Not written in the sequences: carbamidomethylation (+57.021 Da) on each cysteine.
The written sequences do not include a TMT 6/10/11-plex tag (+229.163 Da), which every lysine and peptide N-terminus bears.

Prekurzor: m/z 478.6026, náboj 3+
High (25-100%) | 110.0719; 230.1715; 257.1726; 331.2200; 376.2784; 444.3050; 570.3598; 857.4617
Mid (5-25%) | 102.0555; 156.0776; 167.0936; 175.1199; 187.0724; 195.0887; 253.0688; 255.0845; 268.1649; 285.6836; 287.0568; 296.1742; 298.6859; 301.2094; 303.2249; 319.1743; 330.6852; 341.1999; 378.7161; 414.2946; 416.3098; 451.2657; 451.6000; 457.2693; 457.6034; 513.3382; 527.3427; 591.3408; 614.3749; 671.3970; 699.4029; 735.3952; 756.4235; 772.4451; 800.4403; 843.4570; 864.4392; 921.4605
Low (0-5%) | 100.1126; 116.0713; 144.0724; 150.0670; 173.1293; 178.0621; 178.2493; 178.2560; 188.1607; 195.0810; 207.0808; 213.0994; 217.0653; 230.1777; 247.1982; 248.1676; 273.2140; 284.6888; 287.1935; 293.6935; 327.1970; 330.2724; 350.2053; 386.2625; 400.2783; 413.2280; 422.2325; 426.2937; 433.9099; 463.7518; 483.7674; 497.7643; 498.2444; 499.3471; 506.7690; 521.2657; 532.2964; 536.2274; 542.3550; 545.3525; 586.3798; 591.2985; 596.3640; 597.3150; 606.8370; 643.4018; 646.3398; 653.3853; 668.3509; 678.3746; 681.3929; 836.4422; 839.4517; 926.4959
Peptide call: TLM[+15.9949]SGEGHK (confidence 0.99)
PTMs: oxidation on M3
Mass error: +7.6 ppm
Matched intensity: 74%
Cleavages seen: 8 of 8
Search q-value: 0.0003
Measured neutral mass: 1432.786 Da
Identified fragments:
376.2784: y1
513.3382: y2
257.1726: y2²⁺
570.3598: y3
285.6836: y3²⁺
699.4029: y4
350.2053: y4²⁺
756.4235: y5
378.7161: y5²⁺
843.4570: y6
422.2325: y6²⁺
331.2200: b1
444.3050: b2
591.3408: b3
678.3746: b4
735.3952: b5
864.4392: b6
921.4605: b7
681.3929: y4-H2O
341.1999: y4-H2O²⁺
413.2280: y6-H2O²⁺
926.4959: y7-CH4SO
426.2937: b2-H2O
527.3427: b3-CH4SO
614.3749: b4-CH4SO
671.3970: b5-CH4SO
800.4403: b6-CH4SO
857.4617: b7-CH4SO
303.2249: a1
416.3098: a2
836.4422: a6
457.2693: precursor-CH4SO³⁺
167.0936: internal-GH-CO
187.0724: internal-GE
195.0887: internal-GH
102.0555: Imm-E
110.0719: Imm-H
230.1715: tag ion
457.6034: precursor-CH4SO³⁺ iso1

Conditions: The sample was prepared from Desulfitobacterium hafniense DCB-2. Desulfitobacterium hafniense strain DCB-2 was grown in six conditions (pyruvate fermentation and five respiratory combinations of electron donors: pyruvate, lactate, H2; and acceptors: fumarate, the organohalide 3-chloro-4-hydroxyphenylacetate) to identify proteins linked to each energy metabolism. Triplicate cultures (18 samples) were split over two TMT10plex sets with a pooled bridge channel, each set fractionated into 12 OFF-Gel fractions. Recorded for this sample: strain: DCB-2; material: cells; extract: OFF-Gel peptide fraction; fraction: 10. Digestion protease: trypsin. The peptide ions were fragmented by HCD; the mass spectrometer was Orbitrap Fusion Lumos.